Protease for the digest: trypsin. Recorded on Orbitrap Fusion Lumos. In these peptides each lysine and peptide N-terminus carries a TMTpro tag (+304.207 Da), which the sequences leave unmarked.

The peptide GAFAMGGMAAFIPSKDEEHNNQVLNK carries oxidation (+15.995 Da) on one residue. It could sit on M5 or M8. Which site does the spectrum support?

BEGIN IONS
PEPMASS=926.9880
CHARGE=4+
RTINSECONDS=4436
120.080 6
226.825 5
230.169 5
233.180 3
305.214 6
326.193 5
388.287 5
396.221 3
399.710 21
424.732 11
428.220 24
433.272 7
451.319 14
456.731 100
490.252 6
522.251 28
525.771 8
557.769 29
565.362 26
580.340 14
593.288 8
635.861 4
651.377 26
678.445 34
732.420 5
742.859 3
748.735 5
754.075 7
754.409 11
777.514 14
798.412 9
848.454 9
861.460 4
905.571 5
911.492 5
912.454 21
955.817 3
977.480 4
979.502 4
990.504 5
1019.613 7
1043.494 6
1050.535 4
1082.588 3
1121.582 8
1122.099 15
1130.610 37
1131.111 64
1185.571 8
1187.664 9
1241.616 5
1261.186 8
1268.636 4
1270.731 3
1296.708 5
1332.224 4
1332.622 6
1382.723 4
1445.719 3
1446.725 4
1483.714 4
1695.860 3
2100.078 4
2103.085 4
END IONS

M5, not M8, is consistent with b5 at 798.412 and b7 at 912.454. Result: site M5, GAFAM(ox)GGMAAFIPSKDEEHNNQVLNK.

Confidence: 99%
Peak identities: [(120.080, "imm. F"), (305.214, "intact tag"), (433.272, "b2"), (451.319, "y1"), (565.362, "y2"), (580.340, "b3"), (635.861, "y8^2"), (651.377, "b4"), (678.445, "y3"), (732.420, "PSKD internal"), (754.075, "y14^3"), (754.409, "y14^3 iso1"), (777.514, "y4"), (798.412, "b5"), (848.454, "b7-CH4SO"), (861.460, "PSKDE internal"), (905.571, "y5"), (912.454, "b7"), (979.502, "b8-CH4SO"), (990.504, "PSKDEE internal"), (1019.613, "y6"), (1043.494, "b8"), (1050.535, "b9-CH4SO"), (1122.099, "y14-NH3^2"), (1130.610, "y14^2"), (1131.111, "y14^2 iso1"), (1185.571, "b10"), (1268.636, "b11-CH4SO"), (1382.723, "y9-NH3"), (1445.719, "b12"), (1446.725, "b12 iso1")]